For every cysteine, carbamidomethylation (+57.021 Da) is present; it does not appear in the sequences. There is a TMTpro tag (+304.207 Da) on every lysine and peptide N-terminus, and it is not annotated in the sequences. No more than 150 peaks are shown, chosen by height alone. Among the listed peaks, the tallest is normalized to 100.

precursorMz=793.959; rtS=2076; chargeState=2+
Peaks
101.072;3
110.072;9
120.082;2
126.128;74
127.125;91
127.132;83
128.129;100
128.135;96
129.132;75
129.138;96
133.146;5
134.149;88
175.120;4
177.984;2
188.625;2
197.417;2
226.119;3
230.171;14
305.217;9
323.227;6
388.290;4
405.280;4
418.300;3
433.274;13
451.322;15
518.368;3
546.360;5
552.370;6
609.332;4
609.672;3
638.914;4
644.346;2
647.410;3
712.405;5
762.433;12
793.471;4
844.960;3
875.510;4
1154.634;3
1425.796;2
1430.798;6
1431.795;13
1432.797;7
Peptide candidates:
* QLTDLCTK (confidence 99%)
Modified residues: only the fixed ones; Chemical formula: C56[13C]14H121N13[15N]4O21S; Backbone bonds with an ion: 7 of 7; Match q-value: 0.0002; From protein: LETM1 domain-containing protein 1 (Letmd1, Q924L1); Protein positions: 213-220; Organism: Mus musculus; Order not shown by the fragments: none
Peak identities: 101.072 = imm(Q), 126.128 = reporter ion, 127.125 = reporter ion, 127.132 = reporter ion, 128.129 = reporter ion, 128.135 = reporter ion, 129.132 = reporter ion, 129.138 = reporter ion, 133.146 = reporter ion, 134.149 = reporter ion, 305.217 = cleaved tag, 405.280 = a1, 433.274 = b1, 451.322 = y1, 518.368 = a2, 546.360 = b2, 552.370 = y2, 647.410 = b3, 712.405 = y3, 762.433 = b4, 875.510 = b5, 1154.634 = y7

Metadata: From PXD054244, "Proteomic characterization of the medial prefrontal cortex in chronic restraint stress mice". Sample organism: Mus musculus. Conditions of this sample: material: medial prefrontal cortex. The peptides result from digestion with trypsin. Acquisition instrument: Orbitrap Fusion Lumos.